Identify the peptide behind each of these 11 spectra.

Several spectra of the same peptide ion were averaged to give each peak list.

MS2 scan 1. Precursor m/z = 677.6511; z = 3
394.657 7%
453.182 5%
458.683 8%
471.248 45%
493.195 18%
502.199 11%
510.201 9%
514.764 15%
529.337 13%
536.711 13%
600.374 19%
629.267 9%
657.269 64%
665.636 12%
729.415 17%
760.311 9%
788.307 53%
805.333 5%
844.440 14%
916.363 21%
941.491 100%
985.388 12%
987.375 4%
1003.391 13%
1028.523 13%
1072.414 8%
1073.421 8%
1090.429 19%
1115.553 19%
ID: HEWGFMQSSPDEAQLLR 99%
Mods: none; Calculated mass: 2029.9316 Da; Cleavages seen: 11 of 16
Fragment assignments: 394.657 b6 2+, 453.182 b3, 458.683 b7 2+, 471.248 y8 2+, 493.195 b8-H2O 2+, 502.199 b8 2+, 510.201 b4, 514.764 y9 2+, 529.337 y4, 536.711 b9-H2O 2+, 600.374 y5, 629.267 a5, 657.269 b5, 729.415 y6, 760.311 a6, 788.307 b6, 844.440 y7, 916.363 b7, 941.491 y8, 985.388 b8-H2O, 1003.391 b8, 1028.523 y9, 1072.414 b9-H2O, 1073.421 b9-H2O isotope, 1090.429 b9, 1115.553 y10

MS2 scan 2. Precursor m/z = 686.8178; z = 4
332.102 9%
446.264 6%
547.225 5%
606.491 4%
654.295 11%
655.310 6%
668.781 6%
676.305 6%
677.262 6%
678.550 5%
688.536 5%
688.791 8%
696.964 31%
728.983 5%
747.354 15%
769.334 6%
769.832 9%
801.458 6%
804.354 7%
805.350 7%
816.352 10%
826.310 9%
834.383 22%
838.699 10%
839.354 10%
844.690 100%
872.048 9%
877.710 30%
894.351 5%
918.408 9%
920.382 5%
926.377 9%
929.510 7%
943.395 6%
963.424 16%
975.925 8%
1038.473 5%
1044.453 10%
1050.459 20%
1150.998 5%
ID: IVSDEIHDEVANDEKSESADDVTAR 99%
Mods: none; Calculated mass: 2743.2420 Da; Cleavages seen: 14 of 24
Fragment assignments: 332.102 int SDE, 446.264 y4, 654.295 y12 2+, 676.305 y6, 747.354 y7, 804.354 y15 2+, 816.352 y8-H2O, 834.383 y8, 839.354 b15-NH3 2+, 844.690 y23 3+, 877.710 y24 3+, 918.408 y17 2+, 963.424 y9, 975.925 y18 2+, 1038.473 b9, 1044.453 y19 2+, 1050.459 y10

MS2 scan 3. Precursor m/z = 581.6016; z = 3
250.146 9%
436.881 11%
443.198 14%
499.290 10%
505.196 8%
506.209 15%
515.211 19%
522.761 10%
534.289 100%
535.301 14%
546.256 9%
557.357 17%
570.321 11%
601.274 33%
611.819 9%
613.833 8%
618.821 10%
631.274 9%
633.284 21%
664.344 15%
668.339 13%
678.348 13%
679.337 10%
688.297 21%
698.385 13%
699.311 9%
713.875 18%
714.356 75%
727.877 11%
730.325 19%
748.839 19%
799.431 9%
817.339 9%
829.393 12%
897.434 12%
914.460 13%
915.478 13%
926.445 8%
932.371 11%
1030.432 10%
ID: KEEDVIPDEGTSGMVH 90%
Mods: none; Calculated mass: 1741.7829 Da; Cleavages seen: 7 of 15
Fragment assignments: 443.198 y4, 506.209 y10-H2O 2+, 515.211 y10 2+, 601.274 b5, 631.274 y6, 688.297 y7, 714.356 b6, 817.339 y8, 932.371 y9

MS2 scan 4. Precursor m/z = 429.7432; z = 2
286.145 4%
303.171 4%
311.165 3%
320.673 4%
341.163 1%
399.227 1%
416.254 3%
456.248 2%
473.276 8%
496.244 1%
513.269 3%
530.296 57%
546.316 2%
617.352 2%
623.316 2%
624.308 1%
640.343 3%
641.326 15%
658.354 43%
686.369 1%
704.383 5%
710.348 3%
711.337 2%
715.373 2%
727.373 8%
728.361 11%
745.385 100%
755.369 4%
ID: ISQGGLQR 99%
Mods: none; Calculated mass: 857.4719 Da; Cleavages seen: 6 of 7
Fragment assignments: 286.145 y2-NH3, 303.171 y2, 311.165 b3-H2O, 399.227 y3-NH3, 416.254 y3, 456.248 y4-NH3, 473.276 y4, 513.269 y5-NH3, 530.296 y5, 641.326 y6-NH3, 658.354 y6, 727.373 y7-H2O, 728.361 y7-NH3, 745.385 y7

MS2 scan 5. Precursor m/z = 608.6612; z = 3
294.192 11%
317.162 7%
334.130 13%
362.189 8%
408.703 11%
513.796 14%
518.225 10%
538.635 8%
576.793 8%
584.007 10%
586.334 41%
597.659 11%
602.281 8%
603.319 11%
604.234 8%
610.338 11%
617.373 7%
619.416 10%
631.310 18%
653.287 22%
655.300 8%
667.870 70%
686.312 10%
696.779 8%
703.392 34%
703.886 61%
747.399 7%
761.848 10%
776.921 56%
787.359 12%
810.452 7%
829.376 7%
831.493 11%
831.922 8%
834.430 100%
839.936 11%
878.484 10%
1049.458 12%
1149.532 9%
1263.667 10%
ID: GVDFAYPSRPDVIIFK 99%
Mods: none; Calculated mass: 1822.9618 Da; Cleavages seen: 7 of 15
Fragment assignments: 586.334 y10 2+, 619.416 y5, 653.287 b6, 667.870 y11 2+, 703.392 y12 2+, 776.921 y13 2+, 831.493 y7, 834.430 y14 2+

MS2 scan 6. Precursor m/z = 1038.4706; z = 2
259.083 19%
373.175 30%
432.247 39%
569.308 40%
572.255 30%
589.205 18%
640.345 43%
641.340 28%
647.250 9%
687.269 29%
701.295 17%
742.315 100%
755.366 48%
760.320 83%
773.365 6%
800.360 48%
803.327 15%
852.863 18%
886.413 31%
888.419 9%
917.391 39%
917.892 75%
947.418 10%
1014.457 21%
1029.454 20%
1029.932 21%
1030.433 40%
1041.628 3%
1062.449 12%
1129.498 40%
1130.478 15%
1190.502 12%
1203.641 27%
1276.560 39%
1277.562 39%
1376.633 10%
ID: IEEAEEVFDQMDAHGISR 99%
Mods: none; Calculated mass: 2074.9266 Da; Cleavages seen: 12 of 17
Fragment assignments: 432.247 y4, 569.308 y5, 572.255 b5, 640.345 y6, 641.340 y6 isotope, 701.295 b6, 755.366 y7, 800.360 b7, 852.863 y15 2+, 886.413 y8, 917.391 y16 2+, 917.892 y16 2+ isotope, 947.418 b8, 1014.457 y9, 1029.454 prec-H2O 2+, 1029.932 prec-NH3 2+, 1030.433 prec-NH3 2+ isotope, 1062.449 b9, 1129.498 y10, 1190.502 b10, 1276.560 y11, 1277.562 y11 isotope

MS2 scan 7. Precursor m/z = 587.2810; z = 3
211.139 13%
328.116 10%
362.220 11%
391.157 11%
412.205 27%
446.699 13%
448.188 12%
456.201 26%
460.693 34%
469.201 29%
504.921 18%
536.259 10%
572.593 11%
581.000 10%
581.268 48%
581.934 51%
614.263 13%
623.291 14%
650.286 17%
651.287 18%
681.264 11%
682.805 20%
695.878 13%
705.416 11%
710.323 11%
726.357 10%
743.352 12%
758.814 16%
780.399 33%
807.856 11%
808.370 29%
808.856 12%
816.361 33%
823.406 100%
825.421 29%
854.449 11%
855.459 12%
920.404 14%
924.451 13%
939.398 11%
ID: KPDDGHWTPLTDYSK 99%
Mods: none; Calculated mass: 1758.8213 Da; Cleavages seen: 7 of 14
Fragment assignments: 211.139 int PL, 412.205 y7 2+, 456.201 b4, 460.693 b8-NH3 2+, 469.201 b8 2+, 581.268 prec-H2O 3+, 650.286 b6, 710.323 y12 2+, 726.357 y6, 758.814 y13-H2O 2+, 807.856 y14-NH3 2+, 816.361 y14 2+, 823.406 y7, 924.451 y8

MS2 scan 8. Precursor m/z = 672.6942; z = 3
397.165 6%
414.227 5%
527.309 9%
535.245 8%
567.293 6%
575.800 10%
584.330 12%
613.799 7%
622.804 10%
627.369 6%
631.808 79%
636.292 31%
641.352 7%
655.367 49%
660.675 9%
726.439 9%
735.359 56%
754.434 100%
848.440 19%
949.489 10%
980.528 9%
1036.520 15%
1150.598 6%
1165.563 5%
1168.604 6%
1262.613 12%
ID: KDAVIGAVPESTLVTC[Carbamidomethyl]IDK 99%
Mods: carbamidomethylation on C16; Calculated mass: 2015.0609 Da; Cleavages seen: 12 of 18
Fragment assignments: 414.227 b4, 527.309 b5, 535.245 y4, 575.800 b12-H2O 2+, 584.330 b6, 622.804 y11-H2O 2+, 627.369 a7, 631.808 y11 2+, 636.292 y5, 641.352 b13 2+, 655.367 b7, 726.439 a8, 735.359 y6, 754.434 b8, 848.440 y7, 949.489 y8, 980.528 b10, 1036.520 y9, 1150.598 b12-H2O, 1165.563 y10, 1168.604 b12, 1262.613 y11

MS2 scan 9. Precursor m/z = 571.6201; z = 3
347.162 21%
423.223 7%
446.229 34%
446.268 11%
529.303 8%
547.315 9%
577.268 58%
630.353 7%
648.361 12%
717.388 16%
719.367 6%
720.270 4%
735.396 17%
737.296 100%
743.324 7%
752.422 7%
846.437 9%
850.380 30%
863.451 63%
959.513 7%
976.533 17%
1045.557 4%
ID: KFGITTSQIC[Carbamidomethyl]MVGDR 99%
Mods: carbamidomethylation on C10; Calculated mass: 1711.8386 Da; Cleavages seen: 9 of 14
Fragment assignments: 347.162 y3, 423.223 b8-H2O 2+, 446.229 y4, 446.268 b4, 529.303 b5-H2O, 547.315 b5, 577.268 y5, 630.353 b6-H2O, 648.361 b6, 717.388 b7-H2O, 720.270 y6-NH3, 735.396 b7, 737.296 y6, 850.380 y7, 863.451 b8, 959.513 b9-NH3, 976.533 b9

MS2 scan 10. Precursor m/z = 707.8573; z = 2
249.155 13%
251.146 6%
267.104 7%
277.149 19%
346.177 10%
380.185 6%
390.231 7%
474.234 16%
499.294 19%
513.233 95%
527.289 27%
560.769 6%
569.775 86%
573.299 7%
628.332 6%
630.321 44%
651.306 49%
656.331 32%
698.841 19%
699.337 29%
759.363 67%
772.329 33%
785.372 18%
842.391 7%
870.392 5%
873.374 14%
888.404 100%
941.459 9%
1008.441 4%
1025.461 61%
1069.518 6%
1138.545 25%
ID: IYLHEEGVQGNR 99%
Mods: none; Calculated mass: 1413.7001 Da; Cleavages seen: 9 of 11
Fragment assignments: 249.155 a2, 251.146 int LH, 267.104 int HE, 277.149 b2, 346.177 y3, 380.185 y7 2+, 390.231 b3, 474.234 y4, 499.294 a4, 513.233 y9 2+, 527.289 b4, 560.769 y10-H2O 2+, 569.775 y10 2+, 573.299 y5, 628.332 a5, 630.321 y6, 651.306 y11 2+, 656.331 b5, 698.841 prec-H2O 2+, 699.337 prec-NH3 2+, 759.363 y7, 785.372 b6, 842.391 b7, 870.392 y8-H2O, 888.404 y8, 941.459 b8, 1008.441 y9-NH3, 1025.461 y9, 1069.518 b9, 1138.545 y10

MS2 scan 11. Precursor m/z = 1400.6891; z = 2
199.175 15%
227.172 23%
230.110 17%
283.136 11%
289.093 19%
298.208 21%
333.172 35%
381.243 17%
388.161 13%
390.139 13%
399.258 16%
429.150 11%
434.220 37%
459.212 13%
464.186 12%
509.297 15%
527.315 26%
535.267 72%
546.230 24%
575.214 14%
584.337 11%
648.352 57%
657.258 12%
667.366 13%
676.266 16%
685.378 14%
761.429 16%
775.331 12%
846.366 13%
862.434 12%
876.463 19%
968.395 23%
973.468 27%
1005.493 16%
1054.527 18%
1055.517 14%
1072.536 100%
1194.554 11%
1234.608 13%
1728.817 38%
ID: ILATQGTC[Carbamidomethyl]QVPFSYTQEDILTTGEK 99%
Mods: carbamidomethylation on C8; Calculated mass: 2799.3637 Da; Cleavages seen: 16 of 24
Fragment assignments: 199.175 a2, 227.172 b2, 230.110 int TQ, 289.093 int C[Carbamidomethyl]Q, 298.208 b3, 333.172 y3, 381.243 b4-H2O, 388.161 int C[Carbamidomethyl]QV, 390.139 int TC[Carbamidomethyl]Q, 399.258 b4, 434.220 y4, 509.297 b5-H2O, 527.315 b5, 535.267 y5, 584.337 b6, 648.352 y6, 667.366 b7-H2O, 685.378 b7, 761.429 y7, 876.463 y8, 973.468 b9, 1005.493 y9, 1054.527 b10-H2O, 1055.517 b10-NH3, 1072.536 b10, 1234.608 y11, 1728.817 y15

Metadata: The sample analysed here came from Zea mays. Acquired with CID fragmentation.